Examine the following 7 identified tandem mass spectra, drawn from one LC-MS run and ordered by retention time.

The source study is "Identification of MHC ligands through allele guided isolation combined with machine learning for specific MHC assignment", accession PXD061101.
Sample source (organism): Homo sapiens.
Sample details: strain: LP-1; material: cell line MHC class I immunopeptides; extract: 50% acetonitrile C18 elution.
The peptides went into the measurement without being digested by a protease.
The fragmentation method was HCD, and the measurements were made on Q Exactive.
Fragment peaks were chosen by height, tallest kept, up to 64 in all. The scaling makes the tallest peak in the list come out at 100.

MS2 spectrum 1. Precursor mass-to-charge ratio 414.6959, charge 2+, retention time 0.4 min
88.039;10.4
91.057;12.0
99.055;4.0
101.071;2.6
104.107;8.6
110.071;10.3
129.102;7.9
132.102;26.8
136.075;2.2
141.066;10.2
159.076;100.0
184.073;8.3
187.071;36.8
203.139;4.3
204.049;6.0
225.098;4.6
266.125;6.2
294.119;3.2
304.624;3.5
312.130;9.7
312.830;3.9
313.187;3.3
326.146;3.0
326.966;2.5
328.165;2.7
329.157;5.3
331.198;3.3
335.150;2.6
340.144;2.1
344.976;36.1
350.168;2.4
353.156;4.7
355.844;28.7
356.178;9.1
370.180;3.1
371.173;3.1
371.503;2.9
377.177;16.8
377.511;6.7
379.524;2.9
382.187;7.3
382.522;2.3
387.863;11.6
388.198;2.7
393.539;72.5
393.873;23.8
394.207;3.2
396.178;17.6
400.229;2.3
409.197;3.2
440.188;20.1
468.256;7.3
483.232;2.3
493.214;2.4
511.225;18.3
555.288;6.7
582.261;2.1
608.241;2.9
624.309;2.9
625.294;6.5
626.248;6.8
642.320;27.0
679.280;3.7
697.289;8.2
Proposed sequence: DASSHQAL
Confidence: almost certain
PTMs: none
Marked peaks: 132.102 = y1 +L | 203.139 = y2 +A | 331.198 = y3 +Q | 468.256 = y4 +H | 555.288 = y5 +S | 642.320 = y6 +S | 187.071 = b2 +DA | 626.248 = b6 | 697.289 = b7 +A | 313.187 = y3-18 | 624.309 = y6-18 | 625.294 = y6-17 | 608.241 = b6-18 | 304.624 = b6-18^2+ | 679.280 = b7-18 | 340.144 = b7-18^2+ | 88.039 = a1 | 159.076 = a2 | 294.119 = int. SSH-18 | 312.130 = int. SSH | 353.156 = int. SHQ | 440.188 = int. SSHQ | 101.071 = Q immonium | 110.071 = H immonium

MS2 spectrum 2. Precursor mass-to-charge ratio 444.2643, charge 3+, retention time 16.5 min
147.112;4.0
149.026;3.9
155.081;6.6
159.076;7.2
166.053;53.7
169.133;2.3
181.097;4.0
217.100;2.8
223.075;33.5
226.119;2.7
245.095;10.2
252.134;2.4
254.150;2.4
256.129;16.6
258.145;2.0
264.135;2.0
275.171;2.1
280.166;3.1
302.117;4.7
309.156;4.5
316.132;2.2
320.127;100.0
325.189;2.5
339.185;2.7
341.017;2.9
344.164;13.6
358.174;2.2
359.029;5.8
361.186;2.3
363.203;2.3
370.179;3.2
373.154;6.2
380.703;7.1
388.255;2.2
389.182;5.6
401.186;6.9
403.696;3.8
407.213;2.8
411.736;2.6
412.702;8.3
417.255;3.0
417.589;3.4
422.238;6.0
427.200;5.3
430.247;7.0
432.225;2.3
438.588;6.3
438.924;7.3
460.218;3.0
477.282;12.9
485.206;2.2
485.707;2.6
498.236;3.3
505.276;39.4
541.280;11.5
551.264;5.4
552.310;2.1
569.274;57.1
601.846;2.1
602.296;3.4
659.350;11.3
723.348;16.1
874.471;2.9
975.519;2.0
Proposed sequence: KVKTPEM(ox)IIQK
Confidence: highly likely
PTMs: oxidation on M7
Marked peaks: 147.112 = y1 +K | 275.171 = y2 +Q | 388.255 = y3 +I | 874.471 = y7 | 975.519 = y8 +T | 552.310 = y9^2+ +K | 601.846 = y10^2+ +V | 258.145 = y2-17 | 380.703 = y6-17^2+ | 407.213 = b7-17^2+ | 438.588 = precursor-17^3+ | 438.924 = precursor-17^3+ M+1

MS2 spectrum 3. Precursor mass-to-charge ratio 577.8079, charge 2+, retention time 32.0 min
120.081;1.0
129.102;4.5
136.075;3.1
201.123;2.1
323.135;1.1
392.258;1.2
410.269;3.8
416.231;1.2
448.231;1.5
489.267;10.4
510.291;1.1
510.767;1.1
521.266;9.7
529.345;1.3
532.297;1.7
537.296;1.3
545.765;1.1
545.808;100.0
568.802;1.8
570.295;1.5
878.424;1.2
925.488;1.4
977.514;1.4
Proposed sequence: (pyro)-QPNM(ox)RLRQL
Confidence: highly likely
PTMs: cyclisation to pyroglutamate on the N-terminus and oxidation on M4
Marked peaks: 529.345 = y4 | 323.135 = b3 +(pyro)-QPN | 448.231 = b7^2+ | 878.424 = b7-17 | 545.808 = precursor-64^2+ | 568.802 = precursor-18^2+

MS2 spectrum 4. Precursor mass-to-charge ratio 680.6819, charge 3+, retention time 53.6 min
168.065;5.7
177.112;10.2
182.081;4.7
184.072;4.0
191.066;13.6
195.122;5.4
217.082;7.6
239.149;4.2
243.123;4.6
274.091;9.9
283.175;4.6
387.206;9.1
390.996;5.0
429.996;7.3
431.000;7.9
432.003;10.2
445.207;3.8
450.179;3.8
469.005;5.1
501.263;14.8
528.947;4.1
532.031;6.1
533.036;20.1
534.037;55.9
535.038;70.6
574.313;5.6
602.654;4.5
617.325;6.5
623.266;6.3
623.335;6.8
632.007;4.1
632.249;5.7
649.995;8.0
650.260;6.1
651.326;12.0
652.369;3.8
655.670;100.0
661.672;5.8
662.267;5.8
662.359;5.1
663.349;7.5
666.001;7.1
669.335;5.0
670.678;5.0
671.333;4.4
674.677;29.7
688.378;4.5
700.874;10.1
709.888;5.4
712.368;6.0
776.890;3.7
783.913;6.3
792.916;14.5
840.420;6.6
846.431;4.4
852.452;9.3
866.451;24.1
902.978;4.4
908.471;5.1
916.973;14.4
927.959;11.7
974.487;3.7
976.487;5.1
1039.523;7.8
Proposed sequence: APYRERVEFLRPSFTDG
Confidence: highly likely
PTMs: none
Marked peaks: 191.066 = y2 +DG | 623.266 = y6 | 1039.523 = y9 +FLR | 712.368 = y12^2+ +RVE | 776.890 = y13^2+ +E | 387.206 = b6^2+ | 501.263 = b8^2+ +VE | 846.431 = y14-17^2+ | 927.959 = y15-17^2+ | 976.487 = y16-17^2+ | 700.874 = b11-17^2+ | 792.916 = b13-17^2+ | 866.451 = b14-17^2+ | 916.973 = b15-17^2+ | 974.487 = b16-17^2+ | 674.677 = precursor-18^3+

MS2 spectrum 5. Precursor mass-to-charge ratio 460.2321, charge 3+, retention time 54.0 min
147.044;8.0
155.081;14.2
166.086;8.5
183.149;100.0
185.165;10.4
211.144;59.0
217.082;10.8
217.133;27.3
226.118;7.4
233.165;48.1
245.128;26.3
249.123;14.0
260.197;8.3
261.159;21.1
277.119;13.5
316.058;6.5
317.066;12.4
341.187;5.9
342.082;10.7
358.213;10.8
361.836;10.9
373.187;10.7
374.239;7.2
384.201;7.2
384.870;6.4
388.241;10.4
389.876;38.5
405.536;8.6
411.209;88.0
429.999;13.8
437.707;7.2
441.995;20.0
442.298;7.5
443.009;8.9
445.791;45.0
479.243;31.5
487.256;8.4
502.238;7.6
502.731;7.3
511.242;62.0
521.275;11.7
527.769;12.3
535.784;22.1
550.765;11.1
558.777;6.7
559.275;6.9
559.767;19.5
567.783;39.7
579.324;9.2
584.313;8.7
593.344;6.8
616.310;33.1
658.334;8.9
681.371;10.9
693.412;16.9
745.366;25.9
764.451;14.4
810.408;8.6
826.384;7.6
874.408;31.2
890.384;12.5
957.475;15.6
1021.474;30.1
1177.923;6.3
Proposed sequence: FPLFESHM(ox)NKL
Confidence: almost certain
PTMs: oxidation on M8
Marked peaks: 260.197 = y2 +KL | 374.239 = y3 +N | 521.275 = y4 +M(ox) | 658.334 = y5 +H | 745.366 = y6 +S | 373.187 = y6^2+ | 874.408 = y7 +E | 437.707 = y7^2+ | 1021.474 = y8 +F | 511.242 = y8^2+ | 567.783 = y9^2+ +L | 616.310 = y10^2+ +P | 411.209 = y10^3+ | 245.128 = b2 +FP | 358.213 = b3 +L | 681.371 = y6-64 | 341.187 = y6-64^2+ | 810.408 = y7-64 | 957.475 = y8-64 | 479.243 = y8-64^2+ | 502.238 = y8-18^2+ | 502.731 = y8-17^2+ | 535.784 = y9-64^2+ | 558.777 = y9-18^2+ | 559.275 = y9-17^2+ | 584.313 = y10-64^2+ | 217.133 = a2 | 487.256 = int. PLFE

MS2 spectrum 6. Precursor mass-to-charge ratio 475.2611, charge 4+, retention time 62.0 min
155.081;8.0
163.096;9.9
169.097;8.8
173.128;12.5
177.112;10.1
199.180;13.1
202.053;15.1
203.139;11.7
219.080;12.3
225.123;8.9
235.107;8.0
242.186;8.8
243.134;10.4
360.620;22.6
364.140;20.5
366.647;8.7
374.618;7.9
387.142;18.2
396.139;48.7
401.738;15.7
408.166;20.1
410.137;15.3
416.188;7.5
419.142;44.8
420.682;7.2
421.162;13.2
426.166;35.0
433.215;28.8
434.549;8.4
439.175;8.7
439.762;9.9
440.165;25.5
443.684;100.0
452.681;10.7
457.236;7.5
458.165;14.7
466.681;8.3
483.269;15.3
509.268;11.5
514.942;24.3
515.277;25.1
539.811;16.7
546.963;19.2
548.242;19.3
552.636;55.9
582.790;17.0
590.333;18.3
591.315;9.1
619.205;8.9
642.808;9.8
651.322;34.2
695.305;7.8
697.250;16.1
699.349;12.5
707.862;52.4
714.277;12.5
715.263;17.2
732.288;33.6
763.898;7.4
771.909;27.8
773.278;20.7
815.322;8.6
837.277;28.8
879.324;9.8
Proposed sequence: (ac)-SILKIHAREIFDSRGN
Confidence: almost certain
PTMs: acetylation on the N-terminus
Marked peaks: 433.215 = y4 | 548.242 = y5 +D | 695.305 = y6 +F | 582.790 = y10^2+ | 651.322 = y11^2+ +H | 434.549 = y11^3+ | 707.862 = y12^2+ +I | 771.909 = y13^2+ +K | 514.942 = y13^3+ | 552.636 = y14^3+ +L | 590.333 = y15^3+ +I | 243.134 = b2 +(ac)-SI | 416.188 = y4-17 | 642.808 = y11-17^2+ | 699.349 = y12-17^2+ | 225.123 = b2-18 | 515.277 = y13^3+ M+1

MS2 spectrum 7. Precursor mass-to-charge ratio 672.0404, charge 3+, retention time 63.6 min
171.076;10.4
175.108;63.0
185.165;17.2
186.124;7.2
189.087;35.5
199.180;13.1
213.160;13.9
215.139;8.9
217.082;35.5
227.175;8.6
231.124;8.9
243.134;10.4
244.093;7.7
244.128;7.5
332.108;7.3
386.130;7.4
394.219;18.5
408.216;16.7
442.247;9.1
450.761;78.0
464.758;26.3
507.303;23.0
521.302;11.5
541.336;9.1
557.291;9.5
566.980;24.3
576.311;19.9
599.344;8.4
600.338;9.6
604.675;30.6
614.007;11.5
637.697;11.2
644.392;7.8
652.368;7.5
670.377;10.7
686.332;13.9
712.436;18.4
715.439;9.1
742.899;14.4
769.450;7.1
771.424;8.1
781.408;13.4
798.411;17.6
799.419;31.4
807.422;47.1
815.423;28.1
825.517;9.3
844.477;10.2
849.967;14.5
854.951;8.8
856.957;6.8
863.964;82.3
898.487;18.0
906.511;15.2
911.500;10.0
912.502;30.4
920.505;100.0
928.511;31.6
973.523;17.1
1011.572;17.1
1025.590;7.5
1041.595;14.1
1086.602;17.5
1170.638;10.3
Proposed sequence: SEDKKNIILEEGKEILVG
Confidence: almost certain
PTMs: none
Marked peaks: 175.108 = y2 +VG | 715.439 = y7 | 844.477 = y8 +E | 973.523 = y9 +E | 1086.602 = y10 +L | 217.082 = b2 +SE | 332.108 = b3 +D | 815.423 = b7 | 408.216 = b7^2+ | 928.511 = b8 +I | 464.758 = b8^2+ | 1041.595 = b9 +L | 521.302 = b9^2+ | 1170.638 = b10 +E | 742.899 = b13^2+ +EGK | 807.422 = b14^2+ +E | 863.964 = b15^2+ +I | 920.505 = b16^2+ +L | 769.450 = y14-17^2+ | 854.951 = b15-18^2+ | 189.087 = a2 | 185.165 = int. LV-28 | 186.124 = int. GK | 199.180 = int. II-28 | 213.160 = int. LV | 215.139 = int. LE-28 | 227.175 = int. II | 243.134 = int. LE | 244.128 = int. DK